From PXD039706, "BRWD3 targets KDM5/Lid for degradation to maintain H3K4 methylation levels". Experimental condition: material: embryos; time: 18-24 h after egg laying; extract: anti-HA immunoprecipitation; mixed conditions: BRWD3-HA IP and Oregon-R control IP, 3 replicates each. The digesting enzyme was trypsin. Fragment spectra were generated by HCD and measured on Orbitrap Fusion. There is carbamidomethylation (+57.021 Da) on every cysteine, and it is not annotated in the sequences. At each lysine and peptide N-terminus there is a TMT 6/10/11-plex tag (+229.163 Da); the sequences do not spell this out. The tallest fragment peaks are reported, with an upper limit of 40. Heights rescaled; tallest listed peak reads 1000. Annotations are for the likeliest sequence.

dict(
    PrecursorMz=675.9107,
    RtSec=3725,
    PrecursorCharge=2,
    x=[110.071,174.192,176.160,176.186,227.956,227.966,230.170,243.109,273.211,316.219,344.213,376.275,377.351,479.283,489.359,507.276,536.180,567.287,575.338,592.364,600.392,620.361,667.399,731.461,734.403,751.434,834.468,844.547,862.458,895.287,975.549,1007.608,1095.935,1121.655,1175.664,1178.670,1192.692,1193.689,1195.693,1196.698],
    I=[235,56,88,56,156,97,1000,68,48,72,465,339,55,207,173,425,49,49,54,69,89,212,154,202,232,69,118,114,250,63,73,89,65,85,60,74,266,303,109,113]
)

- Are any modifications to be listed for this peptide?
  Negative.

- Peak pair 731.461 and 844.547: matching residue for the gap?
  Between the peaks lies a gap of 113.086, matching leucine or isoleucine (L/I), for which the residue mass is 113.084.

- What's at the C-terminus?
  That is lysine (K).

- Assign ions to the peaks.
  y1 +K at 376.28 | y2 +L at 489.36 | y4 +NQ at 731.46 | y5 +L at 844.55 | y6 +Y at 1007.61 | b1 +N at 344.21 | b2 +Y at 507.28 | b3 +L at 620.36 | b4 +N at 734.40 | b5 +Q at 862.46 | b6 +L at 975.55 | y3-NH3 at 600.39 | a1 at 316.22 | a2 at 479.28 | a3 at 592.36 | a5 at 834.47 | parent-NH3(2+) at 667.40 | int NQ at 243.11 | tag ion at 230.17

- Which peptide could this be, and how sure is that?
  1. NYLNQLK [99%]